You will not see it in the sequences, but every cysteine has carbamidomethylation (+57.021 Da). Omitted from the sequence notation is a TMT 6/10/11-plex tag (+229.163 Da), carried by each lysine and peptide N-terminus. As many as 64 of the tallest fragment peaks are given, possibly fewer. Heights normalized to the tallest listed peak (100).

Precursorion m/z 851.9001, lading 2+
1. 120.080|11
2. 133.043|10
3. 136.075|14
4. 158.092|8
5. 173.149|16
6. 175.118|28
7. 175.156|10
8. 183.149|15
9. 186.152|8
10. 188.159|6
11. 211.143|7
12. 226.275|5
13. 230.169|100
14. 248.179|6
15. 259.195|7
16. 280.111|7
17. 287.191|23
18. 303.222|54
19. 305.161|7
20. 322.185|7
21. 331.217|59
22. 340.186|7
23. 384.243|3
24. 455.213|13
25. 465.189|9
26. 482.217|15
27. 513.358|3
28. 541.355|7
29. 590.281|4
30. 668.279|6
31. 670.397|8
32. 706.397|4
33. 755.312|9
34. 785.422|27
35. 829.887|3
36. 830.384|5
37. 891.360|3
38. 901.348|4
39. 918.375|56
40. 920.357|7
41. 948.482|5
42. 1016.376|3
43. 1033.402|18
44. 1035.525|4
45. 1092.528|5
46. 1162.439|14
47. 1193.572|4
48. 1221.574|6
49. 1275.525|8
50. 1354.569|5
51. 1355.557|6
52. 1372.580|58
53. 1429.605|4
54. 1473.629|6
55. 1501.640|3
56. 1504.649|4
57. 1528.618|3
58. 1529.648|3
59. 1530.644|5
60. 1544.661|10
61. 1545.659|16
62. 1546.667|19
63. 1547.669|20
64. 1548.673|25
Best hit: TPLEDYSGECFR
Posterior probability: 0.99
Theoretical neutral mass: 1701.7871 Da
Precursor error: -0.9 ppm
Explained intensity: 72%
Cleavages seen: 11 of 11
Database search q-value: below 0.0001
From protein: Probable ATP-dependent RNA helicase DHX37 (DHX37, Q8IY37)
Location: 447-458
Protein's organism: Homo sapiens
Neutral mass: 1701.786 Da
Residues the ladder does not order: none
Marked peaks:
1. 120.080|11 immonium F
2. 133.043|10 immonium C(cam)
3. 136.075|14 immonium Y
4. 158.092|8 y1-17
5. 173.149|16 ?
6. 175.118|28 y1
7. 175.156|10 ?
8. 183.149|15 internal PL-28
9. 186.152|8 ?
10. 188.159|6 ?
11. 211.143|7 internal PL
12. 226.275|5 ?
13. 230.169|100 whole tag
14. 248.179|6 ?
15. 259.195|7 ?
16. 280.111|7 ?
17. 287.191|23 ?
18. 303.222|54 a1
19. 305.161|7 y2-17
20. 322.185|7 y2
21. 331.217|59 b1
22. 340.186|7 internal PLE
23. 384.243|3 ?
24. 455.213|13 internal PLED
25. 465.189|9 y3-17
26. 482.217|15 y3
27. 513.358|3 a3
28. 541.355|7 b3
29. 590.281|4 ?
30. 668.279|6 y5
31. 670.397|8 b4
32. 706.397|4 ?
33. 755.312|9 y6
34. 785.422|27 b5
35. 829.887|3 ?
36. 830.384|5 ?
37. 891.360|3 ?
38. 901.348|4 y7-17
39. 918.375|56 y7
40. 920.357|7 ?
41. 948.482|5 b6
42. 1016.376|3 y8-17
43. 1033.402|18 y8
44. 1035.525|4 b7
45. 1092.528|5 b8
46. 1162.439|14 y9
47. 1193.572|4 ?
48. 1221.574|6 b9
49. 1275.525|8 y10
50. 1354.569|5 y11-18
51. 1355.557|6 y11-17
52. 1372.580|58 y11
53. 1429.605|4 ?
54. 1473.629|6 ?
55. 1501.640|3 ?
56. 1504.649|4 ?
57. 1528.618|3 ?
58. 1529.648|3 ?
59. 1530.644|5 ?
60. 1544.661|10 ?
61. 1545.659|16 ?
62. 1546.667|19 ?
63. 1547.669|20 ?
64. 1548.673|25 ?

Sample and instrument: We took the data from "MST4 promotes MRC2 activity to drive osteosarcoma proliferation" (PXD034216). The sample originates from Homo sapiens. Cleavage enzyme: trypsin. The instrument in this experiment was Orbitrap Fusion; ions were fragmented by HCD.